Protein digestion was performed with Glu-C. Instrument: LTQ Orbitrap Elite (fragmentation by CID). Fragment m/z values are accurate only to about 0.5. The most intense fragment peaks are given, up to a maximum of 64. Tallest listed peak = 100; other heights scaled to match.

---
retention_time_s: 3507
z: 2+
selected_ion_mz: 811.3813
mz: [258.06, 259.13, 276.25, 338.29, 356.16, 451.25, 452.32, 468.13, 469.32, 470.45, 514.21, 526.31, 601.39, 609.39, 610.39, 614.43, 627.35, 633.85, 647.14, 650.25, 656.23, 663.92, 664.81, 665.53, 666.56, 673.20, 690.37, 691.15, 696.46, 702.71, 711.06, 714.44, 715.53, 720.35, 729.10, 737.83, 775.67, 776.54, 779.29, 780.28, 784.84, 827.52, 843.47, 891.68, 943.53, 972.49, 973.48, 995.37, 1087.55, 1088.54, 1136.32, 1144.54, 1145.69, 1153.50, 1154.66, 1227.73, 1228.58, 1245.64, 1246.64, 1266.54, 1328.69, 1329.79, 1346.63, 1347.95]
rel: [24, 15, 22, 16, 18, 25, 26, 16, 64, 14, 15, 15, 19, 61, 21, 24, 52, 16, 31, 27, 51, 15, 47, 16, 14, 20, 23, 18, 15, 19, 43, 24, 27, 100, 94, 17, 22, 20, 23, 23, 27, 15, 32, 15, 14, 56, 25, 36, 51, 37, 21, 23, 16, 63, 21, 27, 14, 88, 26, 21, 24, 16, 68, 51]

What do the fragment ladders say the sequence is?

Converting the precursor at m/z 811.3813 (2+) to neutral mass gives 1620.748 Da.

In the y series, reading runs from the C-terminus and begins at water plus a proton (19.018):
y2 276.25: +257.23 = a gap, perhaps A + W, or C(+57.02) + P, or E + K/Q, or R + T
y 650.25: +374.00 = a stretch that the mass alone does not identify
y 779.29: +129.04 = E
y 995.37: +216.08 = a gap, perhaps D + T, or E + S
y 1153.50: +158.13 = a gap, perhaps A + S, or G + T
y 1266.54: +113.04 = L/I
Spacing between the final y ion and MH+: 355.22 = a stretch that the mass alone does not identify

b-ion ladder, read starting at the N-terminus, from a single proton (1.007):
b 356.16: +355.15 = a stretch that the mass alone does not identify
b 469.32: +113.16 = L/I
b 526.31: +56.99 = G
b 627.35: +101.04 = T
b 714.44: +87.09 = S
b 843.47: +129.03 = E
b 972.49: +129.02 = E
b 1087.55: +115.06 = D
b 1144.54: +56.99 = G
b 1245.64: +101.10 = T
b 1346.63: +100.99 = T
Gap from the last b ion to MH+ - H2O: 257.11 = a gap, perhaps A + W, or C(+57.02) + P, or E + K/Q, or R + T

Partial sequence: {355.15}LGTSEEDGTT{257.23}. L is written for L/I.

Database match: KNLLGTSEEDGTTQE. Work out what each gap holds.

Gap 355.15 -> KNL (355.222)
Gap 257.23 -> QE (257.101)
Calculated mass 1620.748 Da; observed 1620.748 Da.

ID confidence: secure
What each peak is:
258.06: y2-H2O
276.25: y2
338.29: b3-H2O
356.16: b3
451.25: b4-H2O
452.32: b4-NH3
469.32: b4
470.45: b4 iso1
526.31: b5
609.39: b6-H2O
627.35: b6
650.25: y6
696.46: b7-H2O
714.44: b7
737.83: b14++
779.29: y7
843.47: b8
972.49: b9
973.48: b9 iso1
995.37: y9
1087.55: b10
1088.54: b10 iso1
1144.54: b11
1145.69: b11 iso1
1153.50: y11
1154.66: y11 iso1
1245.64: b12
1246.64: b12 iso1
1266.54: y12
1328.69: b13-H2O
1329.79: b13-H2O iso1
1346.63: b13